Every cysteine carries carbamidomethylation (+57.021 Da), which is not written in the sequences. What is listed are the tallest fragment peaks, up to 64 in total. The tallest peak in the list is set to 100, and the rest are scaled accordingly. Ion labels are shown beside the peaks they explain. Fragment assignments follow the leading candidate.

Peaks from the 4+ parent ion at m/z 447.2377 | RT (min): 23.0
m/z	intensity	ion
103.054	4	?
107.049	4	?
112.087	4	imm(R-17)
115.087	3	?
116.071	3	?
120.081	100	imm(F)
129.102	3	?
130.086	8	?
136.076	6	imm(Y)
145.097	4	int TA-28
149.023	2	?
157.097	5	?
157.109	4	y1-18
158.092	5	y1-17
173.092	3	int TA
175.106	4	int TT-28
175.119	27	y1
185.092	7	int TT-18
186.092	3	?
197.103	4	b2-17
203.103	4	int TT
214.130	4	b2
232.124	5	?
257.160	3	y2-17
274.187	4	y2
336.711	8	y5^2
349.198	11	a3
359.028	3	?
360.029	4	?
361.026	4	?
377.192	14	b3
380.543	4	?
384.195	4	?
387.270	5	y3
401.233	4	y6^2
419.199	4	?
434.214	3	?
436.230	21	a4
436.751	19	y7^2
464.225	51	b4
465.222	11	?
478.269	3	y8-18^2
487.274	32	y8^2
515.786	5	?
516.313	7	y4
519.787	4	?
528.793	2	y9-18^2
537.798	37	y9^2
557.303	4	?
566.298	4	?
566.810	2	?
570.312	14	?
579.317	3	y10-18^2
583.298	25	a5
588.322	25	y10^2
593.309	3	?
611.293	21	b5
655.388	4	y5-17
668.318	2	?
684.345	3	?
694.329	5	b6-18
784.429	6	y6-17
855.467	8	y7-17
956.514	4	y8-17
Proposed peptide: RGYSFTTTAEREIVR
Assignment confidence: very strong
Formula: C77H124N24O25
Calculated monoisotopic mass: 1784.9169 Da
Explained intensity: 81%
Bonds covered: 13 of 14
Observed mass: 1784.922 Da
Order not shown by the fragments: R1-G2

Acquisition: organism=Homo sapiens. Sample details: strain: EBV-transformed B-lymphoblastoid cell line; material: cells; medium: RPMI with 10% fetal calf serum; extract: HLA-DQ bound peptides, anti-DQ affinity purification and acid elution; method: nano-LC C18, Q Exactive data-dependent acquisition, positive mode. Frag. method: HCD.